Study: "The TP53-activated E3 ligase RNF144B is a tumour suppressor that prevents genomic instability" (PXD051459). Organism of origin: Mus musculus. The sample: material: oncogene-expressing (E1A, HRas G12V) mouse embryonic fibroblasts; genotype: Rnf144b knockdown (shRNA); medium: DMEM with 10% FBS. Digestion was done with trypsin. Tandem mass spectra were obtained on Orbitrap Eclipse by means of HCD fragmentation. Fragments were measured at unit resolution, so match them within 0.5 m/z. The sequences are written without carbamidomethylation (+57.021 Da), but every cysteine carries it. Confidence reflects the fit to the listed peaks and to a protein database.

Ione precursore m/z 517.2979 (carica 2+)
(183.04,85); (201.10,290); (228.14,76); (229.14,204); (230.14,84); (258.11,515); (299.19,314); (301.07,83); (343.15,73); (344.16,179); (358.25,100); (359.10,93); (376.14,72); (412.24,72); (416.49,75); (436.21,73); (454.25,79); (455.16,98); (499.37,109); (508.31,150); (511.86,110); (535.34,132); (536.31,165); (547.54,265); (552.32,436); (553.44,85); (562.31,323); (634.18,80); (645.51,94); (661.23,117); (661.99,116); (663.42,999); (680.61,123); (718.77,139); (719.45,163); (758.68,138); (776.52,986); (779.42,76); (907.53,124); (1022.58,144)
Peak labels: y(3) +QTK at 376.14 | y(5) +SV at 562.31 | y(6) +T at 663.42 | y(7) +L at 776.52 | b(3) +SGI at 258.11 | y(3)-H2O at 358.25 | y(8)-H2O++ at 436.21 | b(5)-H2O at 454.25 | a(4) at 343.15 | p-H2O++ at 508.31
Rank 1: SGILTSVQTK (highly likely, 90%)
Modifications: none
Chemical formula: C44H80N12O16
Share of listed intensity explained: 44%
Bond coverage: 4 of 9
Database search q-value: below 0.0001
Protein match: E3 ubiquitin-protein ligase NEDD4 (Nedd4, P46935)
Residues: 112-121
Protein's organism: Mus musculus
Precursor neutral mass: 1032.581 Da
Stretches of unproven order: S1-I3, S6-V7, Q8-K10